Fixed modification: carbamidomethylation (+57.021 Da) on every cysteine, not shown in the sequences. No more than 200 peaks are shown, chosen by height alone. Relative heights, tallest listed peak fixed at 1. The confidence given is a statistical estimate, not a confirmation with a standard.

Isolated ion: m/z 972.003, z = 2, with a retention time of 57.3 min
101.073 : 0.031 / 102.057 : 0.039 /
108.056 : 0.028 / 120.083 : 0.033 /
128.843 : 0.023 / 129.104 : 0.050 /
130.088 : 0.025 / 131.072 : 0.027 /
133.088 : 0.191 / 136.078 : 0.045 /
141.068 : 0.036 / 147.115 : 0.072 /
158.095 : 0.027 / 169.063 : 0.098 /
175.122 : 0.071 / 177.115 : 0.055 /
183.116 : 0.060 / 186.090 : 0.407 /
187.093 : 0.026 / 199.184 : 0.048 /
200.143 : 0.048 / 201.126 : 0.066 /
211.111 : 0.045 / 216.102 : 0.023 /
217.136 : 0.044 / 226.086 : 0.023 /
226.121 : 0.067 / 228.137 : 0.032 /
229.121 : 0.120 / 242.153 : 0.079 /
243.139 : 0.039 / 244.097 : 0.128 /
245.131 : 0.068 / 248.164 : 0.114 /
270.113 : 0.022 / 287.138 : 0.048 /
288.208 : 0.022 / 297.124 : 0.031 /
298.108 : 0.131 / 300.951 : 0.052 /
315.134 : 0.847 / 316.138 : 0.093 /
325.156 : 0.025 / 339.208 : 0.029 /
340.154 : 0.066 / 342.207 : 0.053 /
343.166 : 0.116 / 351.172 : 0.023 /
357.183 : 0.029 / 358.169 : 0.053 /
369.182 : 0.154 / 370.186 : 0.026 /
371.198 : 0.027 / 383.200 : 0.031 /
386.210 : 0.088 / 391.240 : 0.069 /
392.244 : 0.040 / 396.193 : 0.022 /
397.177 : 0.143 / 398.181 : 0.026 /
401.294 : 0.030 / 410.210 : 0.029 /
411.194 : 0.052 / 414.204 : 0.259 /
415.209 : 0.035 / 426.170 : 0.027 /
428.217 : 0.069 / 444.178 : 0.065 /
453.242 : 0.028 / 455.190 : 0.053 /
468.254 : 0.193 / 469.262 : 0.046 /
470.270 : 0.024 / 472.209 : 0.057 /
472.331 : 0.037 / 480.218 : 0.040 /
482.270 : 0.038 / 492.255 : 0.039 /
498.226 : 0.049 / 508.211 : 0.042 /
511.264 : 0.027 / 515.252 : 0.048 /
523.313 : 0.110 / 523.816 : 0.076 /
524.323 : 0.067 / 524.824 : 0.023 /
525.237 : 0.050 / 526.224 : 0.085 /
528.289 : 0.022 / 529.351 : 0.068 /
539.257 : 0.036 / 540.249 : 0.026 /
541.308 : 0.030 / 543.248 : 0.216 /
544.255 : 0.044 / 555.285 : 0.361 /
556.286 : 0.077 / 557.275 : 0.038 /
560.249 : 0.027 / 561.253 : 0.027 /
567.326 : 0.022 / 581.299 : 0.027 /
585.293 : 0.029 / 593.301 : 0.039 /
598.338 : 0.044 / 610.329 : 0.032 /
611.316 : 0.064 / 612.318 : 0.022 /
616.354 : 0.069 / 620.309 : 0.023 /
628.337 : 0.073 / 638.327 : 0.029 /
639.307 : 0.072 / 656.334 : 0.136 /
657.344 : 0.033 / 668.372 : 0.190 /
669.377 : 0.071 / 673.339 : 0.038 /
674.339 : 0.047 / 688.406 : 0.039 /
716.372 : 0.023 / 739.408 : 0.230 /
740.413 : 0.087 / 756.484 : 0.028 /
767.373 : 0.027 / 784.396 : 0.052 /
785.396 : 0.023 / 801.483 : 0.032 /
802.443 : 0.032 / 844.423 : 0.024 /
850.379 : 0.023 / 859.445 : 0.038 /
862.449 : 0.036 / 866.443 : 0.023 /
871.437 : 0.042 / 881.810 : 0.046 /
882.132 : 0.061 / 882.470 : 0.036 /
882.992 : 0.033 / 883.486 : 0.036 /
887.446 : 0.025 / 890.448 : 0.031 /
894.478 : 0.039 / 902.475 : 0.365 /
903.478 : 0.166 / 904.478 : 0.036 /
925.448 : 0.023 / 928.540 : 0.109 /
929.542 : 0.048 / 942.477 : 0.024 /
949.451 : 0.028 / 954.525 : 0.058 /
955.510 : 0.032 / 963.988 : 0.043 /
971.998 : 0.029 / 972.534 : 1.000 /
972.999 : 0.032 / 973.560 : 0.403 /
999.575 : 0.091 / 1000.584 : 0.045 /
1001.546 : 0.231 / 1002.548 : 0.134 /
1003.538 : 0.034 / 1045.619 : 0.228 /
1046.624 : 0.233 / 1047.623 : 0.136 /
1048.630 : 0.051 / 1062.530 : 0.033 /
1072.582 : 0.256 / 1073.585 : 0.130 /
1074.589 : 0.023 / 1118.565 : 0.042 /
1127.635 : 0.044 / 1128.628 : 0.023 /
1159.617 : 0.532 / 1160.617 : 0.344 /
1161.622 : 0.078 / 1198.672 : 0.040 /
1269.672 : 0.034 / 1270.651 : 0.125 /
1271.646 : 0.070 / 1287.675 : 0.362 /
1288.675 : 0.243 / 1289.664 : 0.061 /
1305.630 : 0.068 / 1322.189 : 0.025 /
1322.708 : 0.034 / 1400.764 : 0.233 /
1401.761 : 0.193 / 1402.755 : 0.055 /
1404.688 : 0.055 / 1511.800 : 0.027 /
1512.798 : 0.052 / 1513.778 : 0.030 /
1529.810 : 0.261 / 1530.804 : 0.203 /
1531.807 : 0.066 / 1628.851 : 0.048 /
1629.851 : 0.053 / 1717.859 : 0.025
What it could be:
1. ANEVELQSAVYALSGYTK	almost certain
PTMs: none; Molecular formula: C86H135N21O30; Theoretical neutral mass: 1941.9684 Da; Explained intensity: 59%; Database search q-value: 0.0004; Taxon: Carnobacterium divergens; Order taken from the database: A1-N2, G15-Y16
Fragment assignments: b3 (315.134), y11 (1159.617), b2 (186.090), y8 (902.475), y12 (1287.675), y5 (555.285), y11 isotope (1160.617), y14 (1529.810), b4 (414.204), y10 (1072.582), y12 isotope (1288.675), y13 (1400.764), y9 (1001.546), y7 (739.408), b5 (543.248), y14 isotope (1530.804), y4 (468.254), y13 isotope (1401.761), y6 (668.372), y8 isotope (903.478), b4-NH3 (397.177), b6 (656.334), y9 isotope (1002.548), b3-NH3 (298.108), y10 isotope (1073.585), NE internal (244.097), y12-NH3 (1270.651), EV internal (229.121), NEV internal (343.166), y2 (248.164), b2-NH3 (169.063), b3 isotope (316.138), a4 (386.210), y7 isotope (740.413), b5-NH3 (526.224), LQ internal (242.153), y11 2nd isotope (1161.622), y5 isotope (556.286), a6 (628.337), y1 (147.115), b6-NH3 (639.307), y6 isotope (669.377), y12-NH3 isotope (1271.646), EVE-H2O internal (340.154), LS internal (201.126), y14 2nd isotope (1531.807), LS-H2O internal (183.116), NEVE internal (472.209), y13 2nd isotope (1402.755), VEL internal (342.207), EVE internal (358.169), b7 (784.396), y1-H2O (129.104), b5-H2O (525.237), a3 (287.138), a5 (515.252), y4 isotope (469.262), immonium Y (136.078), EV-H2O internal (211.111), b5 isotope (544.255), immonium E (102.057), EL internal (243.139), y8 2nd isotope (904.478), b4 isotope (415.209), y12-H2O (1269.672), b3-H2O (297.124), immonium Q (101.073), b6-H2O (638.327), b7-NH3 (767.373), ELQ internal (371.198), y14-H2O (1511.800), a2 (158.095), b4-NH3 isotope (398.181), b2 isotope (187.093), NEV-H2O internal (325.156), y1-NH3 (130.088), VELQ internal (470.270), NE-H2O internal (226.086), QS internal (216.102), b7 isotope (785.396), y10 2nd isotope (1074.589), b9-NH3 (925.448), b4-H2O (396.193)
Apparently also in the isolation window: QVEAIVNEIVDQEEMAK, charge 2, m/z 972.99; its peaks: b2 (228.137), b3 (357.183), b4 (428.217), b5 (541.308), y7 (850.379), y9 (1062.530), y12 (1404.688), y15 (1717.859)

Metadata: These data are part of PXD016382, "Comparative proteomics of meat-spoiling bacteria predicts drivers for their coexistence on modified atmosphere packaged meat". Sample details: material: bacterial cells; medium: meat simulation medium; time: exponential growth phase. Digestion of the proteins employed trypsin. The instrument in this experiment was Q Exactive HF-X; ions were fragmented by HCD.